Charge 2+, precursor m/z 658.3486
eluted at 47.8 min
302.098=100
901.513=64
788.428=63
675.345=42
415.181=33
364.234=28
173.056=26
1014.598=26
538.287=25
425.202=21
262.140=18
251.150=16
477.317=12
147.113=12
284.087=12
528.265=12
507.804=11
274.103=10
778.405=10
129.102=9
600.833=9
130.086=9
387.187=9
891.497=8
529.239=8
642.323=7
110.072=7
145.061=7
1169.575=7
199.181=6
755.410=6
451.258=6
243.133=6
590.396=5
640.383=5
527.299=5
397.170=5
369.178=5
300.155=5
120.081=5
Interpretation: DGEIILHLYDK, 99%
Molecular formula: C60H94N14O19
Mass error: +0.5 ppm
Intensity explained: 94%
Taxon: Homo sapiens
Peak identities: y1 147.113 | y2 262.140 | y3 425.202 | y4 538.287 | y5 675.345 | y6 788.428 | y7 901.513 | y7++ 451.258 | y8 1014.598 | y8++ 507.804 | y10++ 600.833 | b2 173.056 | b3 302.098 | b4 415.181 | b5 528.265 | b7 778.405 | b8 891.497 | b10 1169.575 | y1-H2O 129.102 | y1-NH3 130.086 | b3-H2O 284.087 | b4-H2O 397.170 | a2 145.061 | a3 274.103 | a4 387.187 | internal EI 243.133 | internal LH 251.150 | internal GEI 300.155 | internal ILH 364.234 | internal IILH 477.317 | internal LHLY 527.299 | internal HLYD 529.239 | immonium H 110.072

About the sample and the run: Sample origin: Homo sapiens. The fragmentation method was HCD.